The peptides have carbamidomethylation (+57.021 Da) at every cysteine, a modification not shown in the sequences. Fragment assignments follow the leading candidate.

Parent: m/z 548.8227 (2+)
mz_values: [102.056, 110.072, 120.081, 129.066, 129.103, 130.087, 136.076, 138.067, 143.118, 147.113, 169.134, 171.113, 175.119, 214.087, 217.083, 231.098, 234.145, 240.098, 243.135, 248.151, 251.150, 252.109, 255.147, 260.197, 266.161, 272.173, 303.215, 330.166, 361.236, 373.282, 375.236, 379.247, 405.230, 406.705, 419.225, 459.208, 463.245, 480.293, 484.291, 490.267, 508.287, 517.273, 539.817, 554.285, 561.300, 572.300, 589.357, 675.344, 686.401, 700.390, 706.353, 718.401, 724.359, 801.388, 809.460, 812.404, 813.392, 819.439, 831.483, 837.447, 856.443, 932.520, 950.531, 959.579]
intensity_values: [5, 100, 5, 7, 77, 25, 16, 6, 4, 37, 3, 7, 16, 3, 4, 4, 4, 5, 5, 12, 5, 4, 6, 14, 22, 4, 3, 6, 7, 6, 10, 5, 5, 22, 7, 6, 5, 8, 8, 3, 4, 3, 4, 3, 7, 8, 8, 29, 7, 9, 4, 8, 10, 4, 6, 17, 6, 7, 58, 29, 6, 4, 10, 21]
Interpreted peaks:
  147.113 y1 +K
  260.197 y2 +I
  373.282 y3 +L
  589.357 y5 +SE
  718.401 y6 +E
  831.483 y7 +L
  959.579 y8 +K
  480.293 y8^2+
  266.161 b2 +HK
  379.247 b3 +L
  508.287 b4 +E
  724.359 b6 +SE
  837.447 b7 +L
  419.225 b7^2+
  950.531 b8 +I
  129.103 y1-H2O
  130.087 y1-NH3
  700.390 y6-H2O
  248.151 b2-H2O
  361.236 b3-H2O
  706.353 b6-H2O
  819.439 b7-H2O
  932.520 b8-H2O
  539.817 prec-H2O^2+
  217.083 ES internal
  243.135 LE internal
  330.166 LES internal
  459.208 LESE internal
  102.056 imm(E)
  110.072 imm(H)
Suggested sequence: HKLESELIK
Posterior probability: 99%
Mods: none; Formula: C49H85N13O15; Monoisotopic mass: 1095.6288 Da; Explained intensity: 67%; Bonds covered: 7 of 8; Taxon: Homo sapiens; Precursor neutral mass: 1095.631 Da

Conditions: The sample was prepared from Homo sapiens. The sample: material: cell line; strain: PEO1. Proteolysis was carried out with trypsin. The fragmentation method was HCD.